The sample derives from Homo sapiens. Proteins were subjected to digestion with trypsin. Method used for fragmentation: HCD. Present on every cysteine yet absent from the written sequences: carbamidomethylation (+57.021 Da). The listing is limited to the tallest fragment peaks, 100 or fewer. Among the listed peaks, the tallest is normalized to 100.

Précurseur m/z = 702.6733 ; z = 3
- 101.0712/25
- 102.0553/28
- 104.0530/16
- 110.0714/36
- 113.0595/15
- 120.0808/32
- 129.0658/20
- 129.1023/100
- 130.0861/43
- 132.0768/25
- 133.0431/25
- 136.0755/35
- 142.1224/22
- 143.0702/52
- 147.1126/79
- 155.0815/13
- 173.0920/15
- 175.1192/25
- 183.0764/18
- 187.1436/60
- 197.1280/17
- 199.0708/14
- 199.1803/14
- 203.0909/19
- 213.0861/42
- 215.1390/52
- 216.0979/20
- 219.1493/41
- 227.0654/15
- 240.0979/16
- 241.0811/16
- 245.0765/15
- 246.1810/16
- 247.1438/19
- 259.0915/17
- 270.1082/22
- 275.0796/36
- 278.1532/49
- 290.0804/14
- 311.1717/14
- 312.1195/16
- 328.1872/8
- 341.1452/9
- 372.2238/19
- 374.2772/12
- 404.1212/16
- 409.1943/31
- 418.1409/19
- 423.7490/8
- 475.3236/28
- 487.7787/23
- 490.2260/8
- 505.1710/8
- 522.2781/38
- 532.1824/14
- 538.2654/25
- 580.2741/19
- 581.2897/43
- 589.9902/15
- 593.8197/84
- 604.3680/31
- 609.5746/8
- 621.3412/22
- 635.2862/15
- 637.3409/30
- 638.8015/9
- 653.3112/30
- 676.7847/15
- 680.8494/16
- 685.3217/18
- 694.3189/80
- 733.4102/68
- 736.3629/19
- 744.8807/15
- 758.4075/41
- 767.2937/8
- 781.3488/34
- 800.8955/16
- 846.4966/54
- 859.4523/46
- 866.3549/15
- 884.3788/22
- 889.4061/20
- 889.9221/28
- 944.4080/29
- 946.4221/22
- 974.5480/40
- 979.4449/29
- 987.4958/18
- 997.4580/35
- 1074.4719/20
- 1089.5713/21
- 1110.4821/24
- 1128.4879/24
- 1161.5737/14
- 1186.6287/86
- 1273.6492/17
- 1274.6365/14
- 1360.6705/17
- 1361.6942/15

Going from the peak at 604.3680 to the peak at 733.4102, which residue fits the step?
The interval measures 129.0422 and matches glutamate (E), residue mass 129.0426.

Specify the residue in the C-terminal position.
Residue: lysine (K).

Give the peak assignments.
129.10: y1-H2O+; 1186.63: y11+; 593.82: y11++; 147.11: y1+; 733.41: y6+; 187.14: a2+; 846.50: y7+; 215.14: b2+; 130.09: y1-NH3+; 974.55: y9+; 604.37: y5+; 637.34: y12++; 475.32: y4+; 102.06: imm(E); 101.07: imm(Q); 133.04: imm(C(cam)); 487.78: y9++; 270.11: int. PDG; 1089.57: y10+; 889.41: y16++; 736.36: y14-NH3++; 418.14: int. CEQ; 197.13: b2-H2O+; 1273.65: y12+; 246.18: y2+; 680.85: y13++; 404.12: int. NCE; 800.90: y15-NH3++; 744.88: y14++; 532.18: int. NCEQ; 311.17: b3-H2O+; 374.28: y3+; 341.15: int. PDGA; 505.17: int. TNCE; 423.75: y7++

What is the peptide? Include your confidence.
ITNCEQSSPDGALEETKVK, 0.99

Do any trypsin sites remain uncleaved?
1, C-terminal to K17.

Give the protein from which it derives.
Transmembrane and coiled-coil domain-containing protein 5A (TMCO5A, Q8N6Q1), residues 113 to 131.

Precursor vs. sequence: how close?
Referenced to the computed m/z of 702.6722, the error is +1.6 ppm.

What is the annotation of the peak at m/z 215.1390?
The ion b2+ accounts for m/z 215.1390: the first 2 residues (IT), charge 1+.